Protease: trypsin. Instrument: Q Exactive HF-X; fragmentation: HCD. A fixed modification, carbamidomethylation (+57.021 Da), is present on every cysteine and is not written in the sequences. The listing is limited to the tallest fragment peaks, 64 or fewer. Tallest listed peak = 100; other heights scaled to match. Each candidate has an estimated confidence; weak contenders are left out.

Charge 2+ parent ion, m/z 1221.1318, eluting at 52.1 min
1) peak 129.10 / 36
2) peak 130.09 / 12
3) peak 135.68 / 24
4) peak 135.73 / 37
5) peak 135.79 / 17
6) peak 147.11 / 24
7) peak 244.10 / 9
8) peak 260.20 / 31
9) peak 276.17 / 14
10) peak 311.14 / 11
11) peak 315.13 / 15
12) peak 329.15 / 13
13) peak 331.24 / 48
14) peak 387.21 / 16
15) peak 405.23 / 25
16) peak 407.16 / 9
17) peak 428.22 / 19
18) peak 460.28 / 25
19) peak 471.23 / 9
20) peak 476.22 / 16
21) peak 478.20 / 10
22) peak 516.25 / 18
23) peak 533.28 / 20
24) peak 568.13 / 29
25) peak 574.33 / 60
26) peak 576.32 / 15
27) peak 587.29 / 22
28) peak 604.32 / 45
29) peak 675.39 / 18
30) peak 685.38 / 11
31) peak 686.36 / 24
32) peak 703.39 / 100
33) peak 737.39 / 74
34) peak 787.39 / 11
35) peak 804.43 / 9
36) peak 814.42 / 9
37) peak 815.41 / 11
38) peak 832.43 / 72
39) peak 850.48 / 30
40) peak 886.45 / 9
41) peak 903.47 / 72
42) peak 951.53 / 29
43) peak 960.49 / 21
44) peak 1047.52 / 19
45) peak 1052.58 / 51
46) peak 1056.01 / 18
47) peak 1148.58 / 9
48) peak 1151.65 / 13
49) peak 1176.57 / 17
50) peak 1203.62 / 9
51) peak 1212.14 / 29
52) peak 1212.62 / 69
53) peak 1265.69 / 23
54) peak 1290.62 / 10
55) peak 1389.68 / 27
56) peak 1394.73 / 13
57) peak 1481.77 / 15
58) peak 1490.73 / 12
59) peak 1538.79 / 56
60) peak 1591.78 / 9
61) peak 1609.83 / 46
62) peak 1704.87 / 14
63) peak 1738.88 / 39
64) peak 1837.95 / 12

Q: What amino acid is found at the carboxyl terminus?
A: Lysine, symbol K.

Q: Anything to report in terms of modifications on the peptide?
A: No, none.

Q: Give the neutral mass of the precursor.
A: In daltons, 2440.249, from (m/z − 1.00728) × 2.

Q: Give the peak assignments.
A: 147.11 y1 +K; 260.20 y2 +I; 331.24 y3 +A; 460.28 y4 +E; 574.33 y5 +N; 737.39 y6 +Y; 850.48 y7 +L; 951.53 y8 +T; 1052.58 y9 +T; 1151.65 y10 +V; 1265.69 y11 +N; 1394.73 y12 +E; 1481.77 y13 +S; 1538.79 y14 +G; 1609.83 y15 +A; 1738.88 y16 +E; 1837.95 y17 +V; 276.17 b2 +KF; 533.28 b4 +EQ; 604.32 b5 +A; 703.39 b6 +V; 832.43 b7 +E; 903.47 b8 +A; 960.49 b9 +G; 1047.52 b10 +S; 1176.57 b11 +E; 1290.62 b12 +N; 1389.68 b13 +V; 1490.73 b14 +T; 1591.78 b15 +T; 1704.87 b16 +L; 1056.01 b19 2+ +YNE; 129.10 y1-H2O; 130.09 y1-NH3; 1148.58 y21-NH3 2+; 387.21 b3-H2O; 516.25 b4-NH3; 587.29 b5-NH3; 685.38 b6-H2O; 686.36 b6-NH3; 814.42 b7-H2O; 815.41 b7-NH3; 886.45 b8-NH3; 787.39 b15-H2O 2+; 576.32 a5; 675.39 a6; 1212.62 p-NH3 2+; 244.10 int(EN); 311.14 int(EQA-H2O); 315.13 int(NEA); 329.15 int(EQA); 407.16 int(YNE); 428.22 int(EQAV); 478.20 int(YNEA)

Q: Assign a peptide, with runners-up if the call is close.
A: KFEQAVEAGSENVTTLYNEAIK 99%

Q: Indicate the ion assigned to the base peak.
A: Identity of m/z 703.39: b6 - the first 6 residues (KFEQAV), charge 1+.

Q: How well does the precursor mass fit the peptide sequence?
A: The expected m/z is 1221.1134, making the error +15.1 ppm.

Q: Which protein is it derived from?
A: Small ribosomal subunit protein bS20 (rpsT, A0A2R8A1F8, Carnobacterium divergens), residues 34 to 55.

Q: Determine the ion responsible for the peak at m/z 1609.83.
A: At m/z 1609.83: y15, corresponding to the last 15 residues (AGSENVTTLYNEAIK), charge 1+.